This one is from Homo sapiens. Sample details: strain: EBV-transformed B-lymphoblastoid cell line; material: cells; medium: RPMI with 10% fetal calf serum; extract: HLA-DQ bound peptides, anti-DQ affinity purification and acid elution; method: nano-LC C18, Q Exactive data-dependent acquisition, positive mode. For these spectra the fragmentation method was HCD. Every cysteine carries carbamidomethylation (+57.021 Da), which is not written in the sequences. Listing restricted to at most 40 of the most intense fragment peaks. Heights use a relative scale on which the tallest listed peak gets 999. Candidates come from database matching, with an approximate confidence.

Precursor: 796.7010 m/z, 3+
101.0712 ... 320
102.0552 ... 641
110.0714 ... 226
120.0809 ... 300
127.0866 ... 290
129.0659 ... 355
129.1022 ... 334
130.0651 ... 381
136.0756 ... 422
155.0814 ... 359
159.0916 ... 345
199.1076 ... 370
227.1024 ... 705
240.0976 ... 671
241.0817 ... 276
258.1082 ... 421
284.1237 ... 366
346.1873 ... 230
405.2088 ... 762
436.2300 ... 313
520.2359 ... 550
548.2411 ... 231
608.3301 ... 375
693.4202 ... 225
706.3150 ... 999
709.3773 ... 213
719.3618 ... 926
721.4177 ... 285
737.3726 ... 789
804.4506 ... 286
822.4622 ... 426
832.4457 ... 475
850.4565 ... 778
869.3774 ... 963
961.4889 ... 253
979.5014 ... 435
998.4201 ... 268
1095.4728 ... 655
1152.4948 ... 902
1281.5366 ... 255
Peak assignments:
  405.21 y(3) +RET
  520.24 y(4) +D
  706.32 y(5) +W
  869.38 y(6) +Y
  998.42 y(7) +E
  1095.47 y(8) +P
  548.24 y(8)^2+
  1152.49 y(9) +G
  1281.54 y(10) +E
  227.10 b(2) +EP
  737.37 b(6)
  850.46 b(7) +I
  979.50 b(8) +E
  436.23 b(4)-H2O
  719.36 b(6)-H2O
  832.45 b(7)-H2O
  961.49 b(8)-H2O
  102.06 a(1)
  199.11 a(2)
  709.38 a(6)
  822.46 a(7)
  127.09 int. GP-CO
  155.08 int. GP
  240.10 int. EQ-H2O
  258.11 int. EQ
  284.12 int. EGP
  608.33 int. PRAPW
  721.42 int. PRAPWI
  101.07 imm. Q
  136.08 imm. Y
  159.09 imm. W
Possible sequences:
  EPRAPWIEQEGPEYWDRET, 99%
PTMs: none | Molecular formula: C107H150N28O35 | Calculated monoisotopic mass: 2387.0818 Da | Mass error: -0.3 ppm | Share of listed intensity explained: 86% | Observed mass: 2387.081 Da | Order not shown by the fragments: E1-P2, R3-W6, R17-T19